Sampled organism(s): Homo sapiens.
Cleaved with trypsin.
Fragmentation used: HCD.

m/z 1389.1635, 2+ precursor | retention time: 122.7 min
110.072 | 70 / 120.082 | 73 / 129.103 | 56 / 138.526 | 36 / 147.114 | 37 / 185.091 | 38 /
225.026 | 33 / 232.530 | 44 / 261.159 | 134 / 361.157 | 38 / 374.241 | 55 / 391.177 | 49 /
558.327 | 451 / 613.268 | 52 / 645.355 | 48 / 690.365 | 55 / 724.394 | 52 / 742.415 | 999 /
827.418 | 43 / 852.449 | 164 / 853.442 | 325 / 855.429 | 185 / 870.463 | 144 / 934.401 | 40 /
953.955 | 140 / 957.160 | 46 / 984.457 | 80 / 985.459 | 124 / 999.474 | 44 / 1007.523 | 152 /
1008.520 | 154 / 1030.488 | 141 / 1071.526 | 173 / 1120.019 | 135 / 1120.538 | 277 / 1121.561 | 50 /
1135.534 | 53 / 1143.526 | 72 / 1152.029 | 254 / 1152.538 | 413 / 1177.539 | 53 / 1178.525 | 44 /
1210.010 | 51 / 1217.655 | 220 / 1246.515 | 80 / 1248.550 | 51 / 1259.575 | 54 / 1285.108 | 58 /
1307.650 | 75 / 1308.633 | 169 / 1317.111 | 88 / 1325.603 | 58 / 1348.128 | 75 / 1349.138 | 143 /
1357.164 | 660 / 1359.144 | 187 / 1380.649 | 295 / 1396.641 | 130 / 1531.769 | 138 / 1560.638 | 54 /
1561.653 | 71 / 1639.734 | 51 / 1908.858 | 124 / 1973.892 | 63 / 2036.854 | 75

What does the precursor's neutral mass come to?
In daltons, 2776.312, from (m/z − 1.00728) × 2.

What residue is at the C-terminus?
Lysine (K).

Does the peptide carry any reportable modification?
Yes, as follows: oxidation on M9.

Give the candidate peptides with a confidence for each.
* FIVDGWHEM(ox)DAENPLHQPSPSLNK (confidence 99%)

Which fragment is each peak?
110.072 imm. H, 120.082 imm. F, 129.103 y1-H2O, 147.114 y1, 185.091 PS internal, 261.159 b2, 374.241 y3, 558.327 y5, 645.355 y6, 724.394 y7-H2O, 742.415 y7, 827.418 a7, 852.449 y8-H2O, 853.442 y8-NH3, 855.429 b7, 870.463 y8, 984.457 b8, 1007.523 y9, 1008.520 y9 iso1, 1030.488 y18^2+, 1143.526 y20-NH3^2+, 1152.029 y20^2+, 1152.538 y20^2+ iso1, 1217.655 y11, 1246.515 b10, 1380.649 p-NH3^2+, 1531.769 y14, 1560.638 b13, 1561.653 b13 iso1